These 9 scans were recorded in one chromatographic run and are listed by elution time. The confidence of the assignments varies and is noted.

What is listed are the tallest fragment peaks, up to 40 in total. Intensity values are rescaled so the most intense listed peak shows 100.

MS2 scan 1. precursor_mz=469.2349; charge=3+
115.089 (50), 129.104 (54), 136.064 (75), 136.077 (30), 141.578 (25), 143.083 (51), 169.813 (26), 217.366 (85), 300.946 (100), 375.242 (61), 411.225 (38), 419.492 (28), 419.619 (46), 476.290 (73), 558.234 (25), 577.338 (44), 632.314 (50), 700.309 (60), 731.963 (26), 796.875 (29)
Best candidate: AAGRNDDETTLSR - good
Modifications: none; Molecular formula: C54H92N20O24; Theoretical neutral mass: 1404.6593 Da; Precursor mass error: +16.7 ppm; Share of listed intensity explained: 40%; Residues the ladder does not order: G3-D7, L11-R13
Fragment assignments:
a2	115.089
b2	143.083
y3	375.242
y4	476.290
y5	577.338
y11²⁺	632.314
b7	700.309

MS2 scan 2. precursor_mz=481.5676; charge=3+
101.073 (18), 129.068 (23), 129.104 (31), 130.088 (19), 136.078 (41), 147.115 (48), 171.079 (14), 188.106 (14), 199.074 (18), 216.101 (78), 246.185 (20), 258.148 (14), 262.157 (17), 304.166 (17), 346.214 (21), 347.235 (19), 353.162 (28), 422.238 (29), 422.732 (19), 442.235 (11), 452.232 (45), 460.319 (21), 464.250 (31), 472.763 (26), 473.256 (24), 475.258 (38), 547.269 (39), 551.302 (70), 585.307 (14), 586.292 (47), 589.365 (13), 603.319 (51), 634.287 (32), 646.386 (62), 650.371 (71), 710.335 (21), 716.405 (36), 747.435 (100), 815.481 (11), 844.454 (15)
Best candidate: RFNEYVSQDER - good
Modifications: none; Molecular formula: C61H91N19O22; Theoretical neutral mass: 1441.6586 Da; Precursor mass error: +15.5 ppm; Share of listed intensity explained: 12%; Residues the ladder does not order: R1-E4, S7-D9, E10-R11
Fragment assignments:
immonium Y	136.078
y2	304.166
b4	547.269
y5	634.287
b5	710.335

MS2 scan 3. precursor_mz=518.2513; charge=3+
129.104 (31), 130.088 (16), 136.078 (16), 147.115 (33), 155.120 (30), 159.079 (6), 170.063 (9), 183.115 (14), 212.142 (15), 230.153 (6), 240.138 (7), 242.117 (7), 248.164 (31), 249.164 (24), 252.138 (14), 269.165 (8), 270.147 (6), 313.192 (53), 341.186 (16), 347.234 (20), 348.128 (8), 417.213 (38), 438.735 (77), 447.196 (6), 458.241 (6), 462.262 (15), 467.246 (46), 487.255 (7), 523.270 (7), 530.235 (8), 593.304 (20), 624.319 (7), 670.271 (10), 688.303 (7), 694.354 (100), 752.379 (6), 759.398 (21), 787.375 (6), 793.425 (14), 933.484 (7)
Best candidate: EYGSHNLGATNSFR - tentative
Fragment assignments:
immonium Y	136.078
y4	523.270
y5	624.319
b6-H2O	670.271
y7	752.379

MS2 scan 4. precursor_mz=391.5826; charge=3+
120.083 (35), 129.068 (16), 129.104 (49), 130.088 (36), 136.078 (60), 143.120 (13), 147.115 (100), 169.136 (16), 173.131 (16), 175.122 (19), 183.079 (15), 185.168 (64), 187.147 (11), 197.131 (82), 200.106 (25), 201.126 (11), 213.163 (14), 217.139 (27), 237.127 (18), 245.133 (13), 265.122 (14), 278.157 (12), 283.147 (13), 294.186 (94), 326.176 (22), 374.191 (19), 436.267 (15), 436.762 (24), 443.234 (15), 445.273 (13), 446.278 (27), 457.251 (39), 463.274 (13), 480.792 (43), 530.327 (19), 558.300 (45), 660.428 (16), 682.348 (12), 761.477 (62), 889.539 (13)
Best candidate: IVAQTLRPFK - firm
Modifications: none; Molecular formula: C55H93N15O13; Theoretical neutral mass: 1171.7077 Da; Precursor mass error: +15.5 ppm; Share of listed intensity explained: 54%; Residues the ladder does not order: L6-P8
Fragment assignments:
immonium F	120.083
y1-H2O	129.104
y1-NH3	130.088
y1	147.115
a2	185.168
int. AQ	200.106
b2	213.163
int. PF	245.133
y2	294.186
y7-H2O²⁺	436.267
y7-NH3²⁺	436.762
y7²⁺	445.273
y8²⁺	480.792
y9²⁺	530.327
y5	660.428
y6	761.477
y7	889.539

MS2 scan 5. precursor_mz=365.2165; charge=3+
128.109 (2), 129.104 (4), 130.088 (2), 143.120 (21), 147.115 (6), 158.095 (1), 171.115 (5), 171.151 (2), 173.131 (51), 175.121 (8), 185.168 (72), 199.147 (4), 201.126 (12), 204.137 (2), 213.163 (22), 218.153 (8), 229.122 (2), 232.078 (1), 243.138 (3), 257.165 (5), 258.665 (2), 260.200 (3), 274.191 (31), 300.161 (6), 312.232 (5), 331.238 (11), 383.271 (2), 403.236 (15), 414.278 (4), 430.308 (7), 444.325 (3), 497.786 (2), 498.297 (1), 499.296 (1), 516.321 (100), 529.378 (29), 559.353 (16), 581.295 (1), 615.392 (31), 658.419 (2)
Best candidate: VAC(cam)VHIPLGK - good
Modifications: carbamidomethylation on C3; Molecular formula: C49H84N14O12S; Theoretical neutral mass: 1092.6114 Da; Precursor mass error: +14.9 ppm; Share of listed intensity explained: 9%; Residues the ladder does not order: C3-I6, P7-L8
Fragment assignments:
y1-H2O	129.104
y1-NH3	130.088
a2	143.120
y1	147.115
b2	171.115
y2	204.137
y4	414.278
y9²⁺	497.786

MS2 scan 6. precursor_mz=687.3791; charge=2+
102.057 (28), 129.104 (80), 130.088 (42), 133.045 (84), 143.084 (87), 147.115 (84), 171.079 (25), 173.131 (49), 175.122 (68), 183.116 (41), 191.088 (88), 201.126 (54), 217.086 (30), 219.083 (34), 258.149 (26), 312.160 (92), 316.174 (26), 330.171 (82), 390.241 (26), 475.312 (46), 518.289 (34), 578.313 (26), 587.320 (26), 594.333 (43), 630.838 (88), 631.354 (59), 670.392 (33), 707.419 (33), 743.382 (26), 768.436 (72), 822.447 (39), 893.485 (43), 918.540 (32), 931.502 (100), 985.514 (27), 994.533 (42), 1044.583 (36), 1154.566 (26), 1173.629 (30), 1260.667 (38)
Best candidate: ISEIYHIELEK - firm
Modifications: none; Molecular formula: C63H100N14O20; Theoretical neutral mass: 1372.7238 Da; Precursor mass error: +14.4 ppm; Share of listed intensity explained: 57%; Residues the ladder does not order: L9-E10
Fragment assignments:
immonium E	102.057
y1-H2O	129.104
y1-NH3	130.088
y1	147.115
a2	173.131
b2-H2O	183.116
b2	201.126
int. SE	217.086
y2-H2O	258.149
b3-H2O	312.160
b3	330.171
y4	518.289
y9-H2O²⁺	578.313
y9²⁺	587.320
y10²⁺	630.838
b6	743.382
y6	768.436
y7	931.502
b8	985.514
y8	1044.583
y9	1173.629
y10	1260.667

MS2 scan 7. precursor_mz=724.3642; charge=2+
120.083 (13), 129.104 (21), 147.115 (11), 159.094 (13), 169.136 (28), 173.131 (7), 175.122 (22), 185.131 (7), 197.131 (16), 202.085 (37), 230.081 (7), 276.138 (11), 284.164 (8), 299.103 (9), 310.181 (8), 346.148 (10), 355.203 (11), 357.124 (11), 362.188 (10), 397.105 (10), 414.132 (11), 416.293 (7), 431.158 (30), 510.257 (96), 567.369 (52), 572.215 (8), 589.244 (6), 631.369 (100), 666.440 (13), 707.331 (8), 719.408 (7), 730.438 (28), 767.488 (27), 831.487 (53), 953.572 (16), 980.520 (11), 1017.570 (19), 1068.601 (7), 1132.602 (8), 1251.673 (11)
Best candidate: SNNDWTVPM(ox)VIR - firm
Modifications: oxidation on M9; Molecular formula: C62H98N18O20S; Theoretical neutral mass: 1446.6925 Da; Precursor mass error: +14.7 ppm; Share of listed intensity explained: 63%; Residues the ladder does not order: S1-N2, P8-I11
Fragment assignments:
immonium W	159.094
int. VP-CO	169.136
y1	175.122
int. VP	197.131
b2	202.085
int. ND	230.081
b3-NH3	299.103
b4-NH3	414.132
b4	431.158
y5-CH4SO	567.369
y5	631.369
y6-CH4SO	666.440
y6	730.438
y7-CH4SO	767.488
y7	831.487
y8-CH4SO	953.572
y8	1017.570
y9-CH4SO	1068.601
y9	1132.602

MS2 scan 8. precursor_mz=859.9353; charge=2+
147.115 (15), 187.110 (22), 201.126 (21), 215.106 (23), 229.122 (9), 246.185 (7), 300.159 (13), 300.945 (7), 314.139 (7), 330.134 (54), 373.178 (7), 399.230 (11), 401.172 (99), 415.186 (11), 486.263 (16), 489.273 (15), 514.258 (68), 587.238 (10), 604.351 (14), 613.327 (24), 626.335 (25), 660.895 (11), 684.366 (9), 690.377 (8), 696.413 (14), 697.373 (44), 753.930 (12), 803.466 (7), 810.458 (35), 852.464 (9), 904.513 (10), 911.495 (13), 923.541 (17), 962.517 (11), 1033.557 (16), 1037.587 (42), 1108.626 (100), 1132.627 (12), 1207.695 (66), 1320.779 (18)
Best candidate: DIDNEVETLAELTEK - good
Modifications: none; Molecular formula: C72H119N17O31; Theoretical neutral mass: 1717.8258 Da; Precursor mass error: +17.6 ppm; Share of listed intensity explained: 12%; Residues the ladder does not order: D1-I2, D3-E5, A10-E14
Fragment assignments:
y1	147.115
a2	201.126
b2	229.122
b5	587.238
y6	690.377
y7	803.466
y8	904.513
y9	1033.557
y10	1132.627

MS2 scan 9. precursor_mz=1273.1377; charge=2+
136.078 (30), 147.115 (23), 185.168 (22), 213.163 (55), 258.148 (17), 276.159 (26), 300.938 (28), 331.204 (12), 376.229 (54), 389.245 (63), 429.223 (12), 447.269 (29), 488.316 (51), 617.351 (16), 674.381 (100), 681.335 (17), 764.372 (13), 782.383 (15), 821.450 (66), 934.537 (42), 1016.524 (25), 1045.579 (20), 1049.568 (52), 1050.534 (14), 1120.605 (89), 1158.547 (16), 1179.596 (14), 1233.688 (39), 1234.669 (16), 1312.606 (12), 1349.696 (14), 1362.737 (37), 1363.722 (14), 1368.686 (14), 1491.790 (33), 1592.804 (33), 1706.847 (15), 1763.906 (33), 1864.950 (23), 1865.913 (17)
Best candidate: IVYASM(ox)TGNTEEIADLFGEVLEK - firm
Modifications: oxidation on M6; Molecular formula: C112H177N25O40S; Theoretical neutral mass: 2544.2305 Da; Precursor mass error: +11.9 ppm; Share of listed intensity explained: 80%; Residues the ladder does not order: I1-V2, S5-M6, G8-T10
Fragment assignments:
immonium Y	136.078
y1	147.115
a2	185.168
b2	213.163
y2-H2O	258.148
y2	276.159
b3	376.229
y3	389.245
b4	447.269
y4	488.316
y5	617.351
y6	674.381
b6	681.335
b7-H2O	764.372
b7	782.383
y7	821.450
y8	934.537
y9	1049.568
y10	1120.605
y21-NH3²⁺	1158.547
y11	1233.688
b12	1312.606
y12	1362.737
y13	1491.790
y16	1763.906
y17	1864.950

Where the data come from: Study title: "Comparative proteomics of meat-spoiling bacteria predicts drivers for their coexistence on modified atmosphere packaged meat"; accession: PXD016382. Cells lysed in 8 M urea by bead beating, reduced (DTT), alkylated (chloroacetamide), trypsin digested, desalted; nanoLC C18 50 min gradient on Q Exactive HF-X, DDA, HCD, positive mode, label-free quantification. Enzyme: trypsin. Fragmentation was carried out by HCD, with Q Exactive HF-X as the instrument.